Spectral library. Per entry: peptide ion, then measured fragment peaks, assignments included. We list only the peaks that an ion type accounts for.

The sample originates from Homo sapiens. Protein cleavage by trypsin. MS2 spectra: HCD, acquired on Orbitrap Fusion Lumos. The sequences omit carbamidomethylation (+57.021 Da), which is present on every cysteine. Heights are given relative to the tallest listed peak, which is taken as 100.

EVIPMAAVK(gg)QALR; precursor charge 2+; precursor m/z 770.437
1) m/z 201.123 | int 14 | ann a2
2) m/z 229.118 | int 32 | ann b2
3) m/z 300.139 | int 10 | ann internal-PMA
4) m/z 371.176 | int 9 | ann internal-PMAA
5) m/z 487.303 | int 6 | ann y4
6) m/z 599.842 | int 66 | ann y10(2+)
7) m/z 656.381 | int 8 | ann y11(2+)
8) m/z 656.886 | int 9 | ann y11(2+) isotope
9) m/z 729.442 | int 18 | ann y5
10) m/z 828.511 | int 9 | ann y6
11) m/z 899.543 | int 22 | ann y7
12) m/z 970.582 | int 32 | ann y8
13) m/z 1101.625 | int 8 | ann y9
14) m/z 1198.674 | int 100 | ann y10
15) m/z 1311.764 | int 6 | ann y11
Posterior probability: 0.99